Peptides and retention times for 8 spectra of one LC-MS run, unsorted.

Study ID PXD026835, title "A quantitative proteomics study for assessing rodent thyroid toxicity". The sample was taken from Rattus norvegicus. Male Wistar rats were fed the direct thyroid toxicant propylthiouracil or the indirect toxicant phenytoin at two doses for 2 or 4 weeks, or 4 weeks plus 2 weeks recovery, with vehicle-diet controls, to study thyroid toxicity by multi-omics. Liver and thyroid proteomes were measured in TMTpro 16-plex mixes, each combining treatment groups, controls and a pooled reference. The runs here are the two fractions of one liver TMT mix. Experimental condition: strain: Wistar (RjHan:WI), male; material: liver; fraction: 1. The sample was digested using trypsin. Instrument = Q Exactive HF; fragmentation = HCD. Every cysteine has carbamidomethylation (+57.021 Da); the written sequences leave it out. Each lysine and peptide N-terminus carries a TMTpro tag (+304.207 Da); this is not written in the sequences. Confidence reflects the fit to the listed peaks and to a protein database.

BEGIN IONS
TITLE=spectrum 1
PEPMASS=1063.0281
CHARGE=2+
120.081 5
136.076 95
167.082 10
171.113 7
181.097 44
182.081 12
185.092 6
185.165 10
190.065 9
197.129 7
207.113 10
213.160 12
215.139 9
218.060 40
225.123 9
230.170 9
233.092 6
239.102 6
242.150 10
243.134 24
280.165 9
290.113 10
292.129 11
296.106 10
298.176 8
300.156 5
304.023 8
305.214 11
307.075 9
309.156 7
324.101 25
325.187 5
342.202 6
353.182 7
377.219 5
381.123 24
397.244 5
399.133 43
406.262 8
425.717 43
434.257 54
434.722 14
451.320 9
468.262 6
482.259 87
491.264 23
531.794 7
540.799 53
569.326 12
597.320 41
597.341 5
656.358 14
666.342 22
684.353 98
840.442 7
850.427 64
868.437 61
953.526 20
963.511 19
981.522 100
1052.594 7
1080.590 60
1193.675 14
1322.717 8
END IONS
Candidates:
1. EYSPSLVLELGAYCGY, probability 99%
Peaks accounted for:
- y1 +Y, 182.081
- y2 +G, 239.102
- y3 +C, 399.133
- b1 +E, 434.257
- b2 +Y, 597.320
- b3 +S, 684.353
- b5 +PS, 868.437
- b6 +L, 981.522
- b7 +V, 1080.590
- b8 +L, 1193.675
- b9 +E, 1322.717
- y3-H2O, 381.123
- b3-H2O, 666.342
- b5-H2O, 850.427
- b6-H2O, 963.511
- a1, 406.262
- a2, 569.326
- a3, 656.358
- a5, 840.442
- a6, 953.526
- a7, 1052.594
- internal SP-H2O, 167.082
- internal LG, 171.113
- internal SP, 185.092
- internal LV-CO, 185.165
- internal CG-CO, 190.065
- internal LV, 213.160
- internal LE-CO, 215.139
- internal CG, 218.060
- internal LE-H2O, 225.123
- internal LGA, 242.150
- internal LE, 243.134
- internal PSL-H2O, 280.165
- internal GAY, 292.129
- internal YC-CO, 296.106
- internal PSL, 298.176
- internal ELG, 300.156
- internal YC, 324.101
- internal VLE, 342.202
- internal PSLV, 397.244
- imm. Y, 136.076
- tag ion, 305.214
tR = 115.5 min

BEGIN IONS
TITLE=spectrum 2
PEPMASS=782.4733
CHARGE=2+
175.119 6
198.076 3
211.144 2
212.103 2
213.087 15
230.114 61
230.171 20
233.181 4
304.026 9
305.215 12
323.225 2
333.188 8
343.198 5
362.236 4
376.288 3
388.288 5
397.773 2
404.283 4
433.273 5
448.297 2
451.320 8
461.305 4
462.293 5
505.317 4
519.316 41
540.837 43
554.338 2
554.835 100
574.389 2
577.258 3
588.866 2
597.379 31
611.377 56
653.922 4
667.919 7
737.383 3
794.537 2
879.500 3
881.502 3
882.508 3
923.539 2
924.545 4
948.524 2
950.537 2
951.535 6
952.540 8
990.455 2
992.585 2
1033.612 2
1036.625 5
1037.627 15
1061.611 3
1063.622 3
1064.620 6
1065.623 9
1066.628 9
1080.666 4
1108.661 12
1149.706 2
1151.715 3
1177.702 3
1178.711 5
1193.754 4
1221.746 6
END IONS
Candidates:
1. GKENALLPN, probability 99%
Peaks accounted for:
- y2 +PN, 230.114
- y3 +L, 343.198
- b1 +G, 362.236
- b2 +K, 794.537
- b4 +EN, 1037.627
- b4^2, 519.316
- b5 +A, 1108.661
- b5^2, 554.835
- b6 +L, 1221.746
- b6^2, 611.377
- b7^2 +L, 667.919
- y2-H2O, 212.103
- y2-NH3, 213.087
- a5, 1080.666
- a6, 1193.754
- internal LP, 211.144
- tag ion, 305.215
tR = 59.0 min

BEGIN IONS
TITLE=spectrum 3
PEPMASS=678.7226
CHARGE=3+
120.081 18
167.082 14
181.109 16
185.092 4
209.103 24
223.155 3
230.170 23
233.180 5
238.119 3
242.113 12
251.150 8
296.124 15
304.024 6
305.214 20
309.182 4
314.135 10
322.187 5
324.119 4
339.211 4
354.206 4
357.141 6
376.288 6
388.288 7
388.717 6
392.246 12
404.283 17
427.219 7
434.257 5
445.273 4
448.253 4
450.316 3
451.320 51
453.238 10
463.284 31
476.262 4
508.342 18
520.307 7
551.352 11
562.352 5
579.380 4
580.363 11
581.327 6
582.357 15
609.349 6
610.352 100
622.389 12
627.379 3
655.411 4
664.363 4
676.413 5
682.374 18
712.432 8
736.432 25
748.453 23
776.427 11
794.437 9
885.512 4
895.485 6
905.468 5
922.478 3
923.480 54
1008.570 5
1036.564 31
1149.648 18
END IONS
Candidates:
1. SAFPSELLHAPEK, probability 99%
Peaks accounted for:
- y1 +K, 451.320
- y2 +E, 580.363
- y3^2 +P, 339.211
- y4 +A, 748.453
- y5 +H, 885.512
- b1 +S, 392.246
- b2 +A, 463.284
- b3 +F, 610.352
- b5 +PS, 794.437
- b6 +E, 923.480
- b7 +L, 1036.564
- b8 +L, 1149.648
- y2-H2O, 562.352
- y5-H2O^2, 434.257
- b2-H2O, 445.273
- b5-H2O, 776.427
- b6-H2O, 905.468
- a3, 582.357
- a6, 895.485
- a7, 1008.570
- internal PS-H2O, 167.082
- internal HA-CO, 181.109
- internal PS, 185.092
- internal HA, 209.103
- internal LH-CO, 223.155
- internal LH, 251.150
- internal PSE-H2O, 296.124
- internal PSE, 314.135
- internal LHA, 322.187
- internal PSEL, 427.219
- imm. F, 120.081
- tag ion, 305.214
tR = 75.5 min

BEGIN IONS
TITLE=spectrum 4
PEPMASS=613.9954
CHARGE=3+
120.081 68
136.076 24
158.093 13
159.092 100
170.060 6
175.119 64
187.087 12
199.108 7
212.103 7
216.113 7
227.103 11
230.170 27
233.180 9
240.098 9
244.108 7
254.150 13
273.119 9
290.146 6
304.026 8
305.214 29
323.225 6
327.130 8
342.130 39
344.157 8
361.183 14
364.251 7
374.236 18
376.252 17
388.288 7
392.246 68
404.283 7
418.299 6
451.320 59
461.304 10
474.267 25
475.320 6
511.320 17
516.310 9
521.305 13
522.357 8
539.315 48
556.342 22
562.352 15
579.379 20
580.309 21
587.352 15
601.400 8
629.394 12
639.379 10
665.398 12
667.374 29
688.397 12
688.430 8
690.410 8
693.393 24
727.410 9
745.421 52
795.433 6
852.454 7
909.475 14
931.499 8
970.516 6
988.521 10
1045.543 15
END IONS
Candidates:
1. SFQQGGWGTLLADR, probability 99%
Peaks accounted for:
- y1 +R, 175.119
- y2 +D, 290.146
- y3 +A, 361.183
- y4 +L, 474.267
- y5 +L, 587.352
- y6 +T, 688.397
- y7 +G, 745.421
- y8 +W, 931.499
- y9 +G, 988.521
- y10 +G, 1045.543
- b1 +S, 392.246
- b2 +F, 539.315
- b3 +Q, 667.374
- b4 +Q, 795.433
- b5 +G, 852.454
- b6 +G, 909.475
- y1-NH3, 158.093
- y2-NH3, 273.119
- y3-NH3, 344.157
- y7-H2O, 727.410
- y9-H2O, 970.516
- b2-H2O, 521.305
- a1, 364.251
- a2, 511.320
- a3, 639.379
- internal GW-CO, 216.113
- internal GW, 244.108
- imm. F, 120.081
- imm. W, 159.092
- tag ion, 305.214
tR = 88.3 min

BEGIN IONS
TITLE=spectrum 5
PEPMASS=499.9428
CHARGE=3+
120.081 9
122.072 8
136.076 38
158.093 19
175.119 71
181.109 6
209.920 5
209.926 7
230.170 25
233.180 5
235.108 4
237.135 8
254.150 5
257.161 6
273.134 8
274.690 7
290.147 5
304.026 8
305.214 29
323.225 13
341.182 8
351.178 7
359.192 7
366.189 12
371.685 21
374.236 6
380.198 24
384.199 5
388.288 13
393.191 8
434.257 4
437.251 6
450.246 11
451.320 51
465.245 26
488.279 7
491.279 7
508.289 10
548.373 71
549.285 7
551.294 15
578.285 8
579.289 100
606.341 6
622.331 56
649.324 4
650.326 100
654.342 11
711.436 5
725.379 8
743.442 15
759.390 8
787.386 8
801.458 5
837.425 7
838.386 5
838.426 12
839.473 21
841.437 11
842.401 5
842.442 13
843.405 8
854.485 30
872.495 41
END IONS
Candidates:
1. CNAHYPK, probability 98%
Peaks accounted for:
- y1 +K, 451.320
- y2 +P, 548.373
- y2^2, 274.690
- y3 +Y, 711.436
- b1 +C, 465.245
- b2 +N, 579.289
- b3 +A, 650.326
- b4 +H, 787.386
- a1, 437.251
- a2, 551.294
- a3, 622.331
- a4, 759.390
- imm. Y, 136.076
- tag ion, 305.214
tR = 31.3 min

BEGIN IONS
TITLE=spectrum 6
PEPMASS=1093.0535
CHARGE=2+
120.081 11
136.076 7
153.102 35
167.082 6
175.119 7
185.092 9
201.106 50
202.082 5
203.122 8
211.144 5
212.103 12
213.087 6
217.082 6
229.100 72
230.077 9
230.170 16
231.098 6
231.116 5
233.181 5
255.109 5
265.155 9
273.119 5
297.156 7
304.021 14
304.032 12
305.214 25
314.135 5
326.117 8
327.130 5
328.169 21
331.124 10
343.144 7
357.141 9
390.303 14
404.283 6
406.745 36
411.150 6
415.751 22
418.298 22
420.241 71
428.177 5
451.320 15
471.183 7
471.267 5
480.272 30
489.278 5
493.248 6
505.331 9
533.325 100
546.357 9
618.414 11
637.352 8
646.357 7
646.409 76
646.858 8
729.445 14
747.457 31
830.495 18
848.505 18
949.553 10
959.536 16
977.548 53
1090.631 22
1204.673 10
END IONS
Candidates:
1. DIITTELNSATDNPMVF, probability 99%
Peaks accounted for:
- y2 +VF, 265.155
- y4 +PM, 493.248
- b1 +D, 420.241
- b2 +I, 533.325
- b3 +I, 646.409
- b4 +T, 747.457
- b5 +T, 848.505
- b6 +E, 977.548
- b7 +L, 1090.631
- b8 +N, 1204.673
- b4-H2O, 729.445
- b5-H2O, 830.495
- b6-H2O, 959.536
- a2, 505.331
- a3, 618.414
- a6, 949.553
- internal PM-CO, 201.106
- internal NS, 202.082
- internal MV-CO, 203.122
- internal NP, 212.103
- internal TE-H2O, 213.087
- internal TD, 217.082
- internal PM, 229.100
- internal DN, 230.077
- internal TE, 231.098
- internal MV, 231.116
- internal NSA-H2O, 255.109
- internal NSA, 273.119
- internal DNP, 327.130
- internal PMV, 328.169
- internal TDN, 331.124
- internal NPM, 343.144
- internal TDNP, 428.177
- imm. F, 120.081
- tag ion, 305.214
tR = 116.8 min

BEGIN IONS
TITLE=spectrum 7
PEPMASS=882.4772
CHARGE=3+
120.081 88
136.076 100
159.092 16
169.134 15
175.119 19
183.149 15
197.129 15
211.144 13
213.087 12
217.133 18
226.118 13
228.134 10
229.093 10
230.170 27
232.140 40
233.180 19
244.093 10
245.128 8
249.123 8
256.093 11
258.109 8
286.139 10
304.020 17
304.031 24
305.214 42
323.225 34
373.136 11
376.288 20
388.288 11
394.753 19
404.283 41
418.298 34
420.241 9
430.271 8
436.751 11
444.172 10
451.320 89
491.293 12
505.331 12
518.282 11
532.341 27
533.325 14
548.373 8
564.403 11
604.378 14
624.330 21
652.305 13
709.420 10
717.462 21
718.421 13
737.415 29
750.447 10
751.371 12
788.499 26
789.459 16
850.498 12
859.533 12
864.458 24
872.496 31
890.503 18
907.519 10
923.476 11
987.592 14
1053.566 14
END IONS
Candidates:
1. LNWATYLASTENIIVASFDGR, probability 90%
Peaks accounted for:
- y1 +R, 175.119
- y2 +G, 232.140
- y6, 652.305
- y7 +V, 751.371
- y8 +I, 864.458
- b1 +L, 418.298
- b2 +N, 532.341
- b3 +W, 718.421
- b4 +A, 789.459
- b5 +T, 890.503
- b6 +Y, 1053.566
- b5-H2O, 872.496
- imm. F, 120.081
- imm. Y, 136.076
- imm. W, 159.092
- tag ion, 305.214
tR = 129.1 min

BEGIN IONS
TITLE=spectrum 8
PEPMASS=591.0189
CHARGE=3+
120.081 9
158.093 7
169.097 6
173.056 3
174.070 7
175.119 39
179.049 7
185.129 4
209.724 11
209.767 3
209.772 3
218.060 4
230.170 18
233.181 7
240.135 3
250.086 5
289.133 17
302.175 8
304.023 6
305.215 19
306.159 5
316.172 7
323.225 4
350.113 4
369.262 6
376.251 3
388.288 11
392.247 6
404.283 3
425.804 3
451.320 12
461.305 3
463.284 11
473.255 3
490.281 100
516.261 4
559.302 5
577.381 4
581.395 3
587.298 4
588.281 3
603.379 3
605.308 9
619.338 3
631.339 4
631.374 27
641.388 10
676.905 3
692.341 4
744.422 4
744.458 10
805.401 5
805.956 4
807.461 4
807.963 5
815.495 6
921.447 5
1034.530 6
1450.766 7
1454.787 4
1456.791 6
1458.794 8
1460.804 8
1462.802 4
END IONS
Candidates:
1. KITQSN[Deamidated]AIMR, probability 99%
Peaks accounted for:
- y1 +R, 175.119
- y2 +M, 306.159
- y4 +AI, 490.281
- y5 +N[Deamidated], 605.308
- y6 +S, 692.341
- y8 +TQ, 921.447
- y9 +I, 1034.530
- b1^2 +K, 369.262
- b2^2 +I, 425.804
- b6^2, 641.388
- b7^2 +A, 676.905
- y1-NH3, 158.093
- y2-NH3, 289.133
- y4-NH3, 473.255
- y5-NH3, 588.281
- internal AI, 185.129
- tag ion, 305.215
tR = 49.7 min